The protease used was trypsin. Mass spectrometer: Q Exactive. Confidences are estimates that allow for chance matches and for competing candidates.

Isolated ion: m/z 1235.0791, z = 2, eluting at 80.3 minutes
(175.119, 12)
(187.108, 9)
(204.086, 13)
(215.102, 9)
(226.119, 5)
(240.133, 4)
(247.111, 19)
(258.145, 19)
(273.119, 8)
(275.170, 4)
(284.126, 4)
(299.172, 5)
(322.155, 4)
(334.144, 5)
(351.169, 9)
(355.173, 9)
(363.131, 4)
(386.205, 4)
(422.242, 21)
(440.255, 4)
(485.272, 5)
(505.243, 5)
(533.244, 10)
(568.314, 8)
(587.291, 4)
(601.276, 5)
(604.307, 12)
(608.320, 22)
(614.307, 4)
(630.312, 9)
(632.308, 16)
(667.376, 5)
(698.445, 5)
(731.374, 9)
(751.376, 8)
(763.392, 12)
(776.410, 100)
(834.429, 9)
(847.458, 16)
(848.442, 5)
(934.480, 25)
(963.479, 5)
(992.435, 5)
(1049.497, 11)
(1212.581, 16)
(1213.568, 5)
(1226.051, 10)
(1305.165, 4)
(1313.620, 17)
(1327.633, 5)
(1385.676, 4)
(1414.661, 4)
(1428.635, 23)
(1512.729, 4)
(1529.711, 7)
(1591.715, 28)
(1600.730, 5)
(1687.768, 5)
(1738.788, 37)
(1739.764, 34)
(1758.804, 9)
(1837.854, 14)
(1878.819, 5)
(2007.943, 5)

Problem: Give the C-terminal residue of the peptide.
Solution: Lysine, written K.

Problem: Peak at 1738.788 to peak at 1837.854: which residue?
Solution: A difference of 99.066 is observed; it matches valine (V), residue mass 99.068.

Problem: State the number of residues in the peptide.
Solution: The peptide is 21 residues long.

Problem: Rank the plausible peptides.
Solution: VM(ox)SQGLVFYDTYDSAPAWFQK (prob. 99%)

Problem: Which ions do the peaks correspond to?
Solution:
275.170 → y2
422.242 → y3
608.320 → y4
776.410 → y6
847.458 → y7
934.480 → y8
1049.497 → y9
1212.581 → y10
1313.620 → y11
1428.635 → y12
1591.715 → y13
1738.788 → y14
1837.854 → y15
2007.943 → y17
247.111 → b2
334.144 → b3
632.308 → b6
731.374 → b7
258.145 → y2-NH3
568.314 → b6-CH4SO
614.307 → b6-H2O
667.376 → b7-CH4SO
1226.051 → parent-H2O^2
240.133 → internal APA
273.119 → internal SQG
299.172 → internal QGL
363.131 → internal M(ox)SQ
386.205 → internal SQGL

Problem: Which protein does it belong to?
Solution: SAM-dependent MTase RsmB/NOP-type domain-containing protein (DPMN_175301, A0A9D4IH51), residues 360 to 380 (other genes whose proteins hold it: 1).

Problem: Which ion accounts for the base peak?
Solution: That peak, m/z 776.410, is y6: the last 6 residues (PAWFQK), charge 1+.

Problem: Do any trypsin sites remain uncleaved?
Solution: No missed sites.